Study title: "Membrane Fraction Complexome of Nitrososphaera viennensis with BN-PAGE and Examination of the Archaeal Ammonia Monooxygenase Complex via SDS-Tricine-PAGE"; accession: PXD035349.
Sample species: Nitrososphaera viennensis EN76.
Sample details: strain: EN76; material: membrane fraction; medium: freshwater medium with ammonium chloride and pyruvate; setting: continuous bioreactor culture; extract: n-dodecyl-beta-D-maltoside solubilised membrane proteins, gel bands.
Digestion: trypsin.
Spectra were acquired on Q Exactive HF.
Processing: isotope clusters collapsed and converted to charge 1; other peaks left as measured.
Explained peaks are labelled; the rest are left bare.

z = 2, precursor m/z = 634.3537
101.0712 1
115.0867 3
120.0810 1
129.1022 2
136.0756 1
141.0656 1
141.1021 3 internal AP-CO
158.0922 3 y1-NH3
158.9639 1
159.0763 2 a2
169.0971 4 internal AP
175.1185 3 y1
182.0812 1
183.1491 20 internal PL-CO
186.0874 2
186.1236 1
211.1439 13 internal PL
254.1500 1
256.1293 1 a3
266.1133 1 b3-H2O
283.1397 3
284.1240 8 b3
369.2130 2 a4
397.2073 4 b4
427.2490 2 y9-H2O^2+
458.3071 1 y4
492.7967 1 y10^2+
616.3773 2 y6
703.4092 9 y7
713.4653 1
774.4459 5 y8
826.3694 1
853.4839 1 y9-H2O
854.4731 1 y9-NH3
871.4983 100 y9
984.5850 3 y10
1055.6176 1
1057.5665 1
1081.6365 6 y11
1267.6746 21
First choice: N[+0.9840]APLPASSAGLLR (prob. 0.98)
Calculated mass: 1266.6932 Da
Precursor error: -0.3 ppm
From protein: Preprotein translocase subunit SecG (secB, A0A060HC39)
Organism: Nitrososphaera viennensis
Neutral mass: 1266.693 Da